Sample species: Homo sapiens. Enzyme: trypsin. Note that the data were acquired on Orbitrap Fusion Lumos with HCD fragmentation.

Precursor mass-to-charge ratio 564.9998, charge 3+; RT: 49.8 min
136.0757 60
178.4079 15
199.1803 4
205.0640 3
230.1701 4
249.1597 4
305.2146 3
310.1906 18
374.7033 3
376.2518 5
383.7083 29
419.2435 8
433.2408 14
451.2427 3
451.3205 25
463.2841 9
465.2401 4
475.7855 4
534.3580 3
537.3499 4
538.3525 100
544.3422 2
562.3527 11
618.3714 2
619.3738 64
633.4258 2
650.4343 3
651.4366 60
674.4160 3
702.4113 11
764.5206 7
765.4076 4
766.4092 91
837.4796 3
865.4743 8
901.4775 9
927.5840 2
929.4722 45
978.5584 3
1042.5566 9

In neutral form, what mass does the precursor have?
1691.978 Da, calculated as (m/z − 1.00728) × 3.

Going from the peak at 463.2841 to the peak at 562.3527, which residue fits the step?
Subtraction gives 99.0686, which matches the residue mass of valine (V) (99.0684).

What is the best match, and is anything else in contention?
(tmtpro)-ASVGM(ox)YLISK(tmtpro)
How sure: 99%

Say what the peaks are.
136.0757: Imm-Y
205.0640: int(GM(ox))
305.2146: whole tag
376.2518: b1
451.3205: y1
463.2841: b2
534.3580: a3
538.3525: y2
544.3422: b3-H2O
562.3527: b3
619.3738: b4
633.4258: y3-H2O
651.4366: y3
702.4113: b5-CH4SO
764.5206: y4
766.4092: b5
865.4743: b6-CH4SO
901.4775: a6
927.5840: y5
929.4722: b6
978.5584: b7-CH4SO
1042.5566: b7

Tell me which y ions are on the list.
y1, y2, y3, y4 and y5.

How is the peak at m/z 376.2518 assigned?
The signal at m/z 376.2518 is annotated b1: the first residue (A), charge 1+.

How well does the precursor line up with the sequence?
The error is -0.1 ppm, given a calculated m/z of 564.9999.

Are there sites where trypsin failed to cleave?
Zero.